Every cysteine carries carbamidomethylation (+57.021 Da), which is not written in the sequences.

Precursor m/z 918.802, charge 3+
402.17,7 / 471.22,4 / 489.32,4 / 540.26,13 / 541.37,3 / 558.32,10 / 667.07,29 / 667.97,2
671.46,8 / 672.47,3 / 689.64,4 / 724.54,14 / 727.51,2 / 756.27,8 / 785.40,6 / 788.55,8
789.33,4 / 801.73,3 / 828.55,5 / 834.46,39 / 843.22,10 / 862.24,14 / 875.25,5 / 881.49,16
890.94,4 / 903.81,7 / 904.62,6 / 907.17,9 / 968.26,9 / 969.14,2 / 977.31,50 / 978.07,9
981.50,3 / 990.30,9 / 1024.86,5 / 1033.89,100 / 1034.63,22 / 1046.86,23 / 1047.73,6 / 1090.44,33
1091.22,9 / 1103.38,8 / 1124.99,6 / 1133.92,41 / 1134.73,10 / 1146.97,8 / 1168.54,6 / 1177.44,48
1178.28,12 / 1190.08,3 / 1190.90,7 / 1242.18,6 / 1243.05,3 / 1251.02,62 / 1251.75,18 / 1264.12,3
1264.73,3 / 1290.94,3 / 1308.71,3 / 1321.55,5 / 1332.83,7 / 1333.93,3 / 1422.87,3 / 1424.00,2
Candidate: [+26.0157]-IDFSSILETFKDSLSQEQEVTRR
Match confidence: good
Bond coverage: 10 of 22 | Source protein: Bacterial non-heme ferritin (ftnA, Q99SZ3) | Protein positions: 78-100 | Protein's organism: Staphylococcus aureus | Measured neutral mass: 2753.384 Da
Annotated peaks: 402.17 = b3, 471.22 = b4-H2O, 489.32 = b4, 558.32 = b5-H2O, 667.07 = y11++, 671.46 = b6-H2O, 672.47 = b6-H2O isotope, 724.54 = y12++, 756.27 = y19+++, 788.55 = y6 or y13++, 834.46 = y21+++, 862.24 = y14++, 968.26 = y16-H2O++, 977.31 = y16++, 1033.89 = y17++, 1090.44 = y18++, 1133.92 = y19++, 1177.44 = y20++, 1251.02 = y21++, 1290.94 = b22++, 1332.83 = y11, 1333.93 = y11 isotope, 1422.87 = b12, 1424.00 = b12 isotope

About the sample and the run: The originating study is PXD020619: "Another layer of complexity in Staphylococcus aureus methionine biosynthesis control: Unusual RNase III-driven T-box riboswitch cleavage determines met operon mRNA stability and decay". The sample analysed here came from Staphylococcus aureus subsp. aureus str. Newman. Experimental condition: strain: Newman; material: cells; medium: chemically defined medium without methionine; treatment: methionine addition after methionine deprivation; dose: 10 mM methionine. The proteins underwent trypsin digestion. Fragment tolerance: 0.5 m/z.